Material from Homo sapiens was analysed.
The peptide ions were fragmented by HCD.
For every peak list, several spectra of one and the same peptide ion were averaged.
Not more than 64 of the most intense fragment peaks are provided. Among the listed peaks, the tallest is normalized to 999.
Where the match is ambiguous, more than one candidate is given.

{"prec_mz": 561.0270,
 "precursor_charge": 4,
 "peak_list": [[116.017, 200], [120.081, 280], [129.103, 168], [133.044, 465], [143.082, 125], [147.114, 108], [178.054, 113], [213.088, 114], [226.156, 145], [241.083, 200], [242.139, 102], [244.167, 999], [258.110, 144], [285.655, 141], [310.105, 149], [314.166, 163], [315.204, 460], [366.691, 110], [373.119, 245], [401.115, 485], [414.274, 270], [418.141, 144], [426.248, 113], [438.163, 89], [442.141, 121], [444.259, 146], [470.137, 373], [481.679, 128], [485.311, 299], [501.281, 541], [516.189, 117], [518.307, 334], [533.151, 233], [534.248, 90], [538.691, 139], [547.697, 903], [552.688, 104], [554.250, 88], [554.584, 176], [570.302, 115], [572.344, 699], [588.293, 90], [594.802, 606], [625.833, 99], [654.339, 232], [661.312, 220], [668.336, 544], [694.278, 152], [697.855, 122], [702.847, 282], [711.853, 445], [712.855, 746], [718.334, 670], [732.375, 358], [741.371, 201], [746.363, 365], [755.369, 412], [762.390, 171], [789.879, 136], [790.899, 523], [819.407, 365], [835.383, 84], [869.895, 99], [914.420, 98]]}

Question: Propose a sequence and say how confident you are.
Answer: RISSGC[+57.0215]GVTRNFSSC[+57.0215]SAVAPK (confidence 99%)

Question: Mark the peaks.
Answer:
- y2, 244.167
- y13++, 712.855
- y6, 572.344
- b7, 718.334
- b11++, 594.802
- b12++, 668.336
- b5, 501.281
- y15++, 790.899
- immonium C(cam), 133.044
- y3, 315.204
- b13++, 711.853
- b14++, 755.369
- y8, 819.407
- b14-H2O++, 746.363
- y7, 732.375
- y5, 485.311
- b13-H2O++, 702.847
- immonium F, 120.081
- y4, 414.274
- b6, 661.312
- y14++, 762.390
- y1-H2O, 129.103
- b4, 444.259
- y2-H2O, 226.156
- b4-H2O, 426.248
- y7++, 366.691
- y1, 147.114
- b5-H2O++, 242.139
- b16-H2O++, 869.895
- b17++, 914.420
- b15++, 835.383

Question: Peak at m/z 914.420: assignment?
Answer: At m/z 914.420 the ion is b17++, which denotes the first 17 residues (RISSGCGVTRNFSSCSA), charge 2+.

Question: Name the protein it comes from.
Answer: Keratin, type II cuticular Hb5 (KRT85, P78386), residues 7 to 27.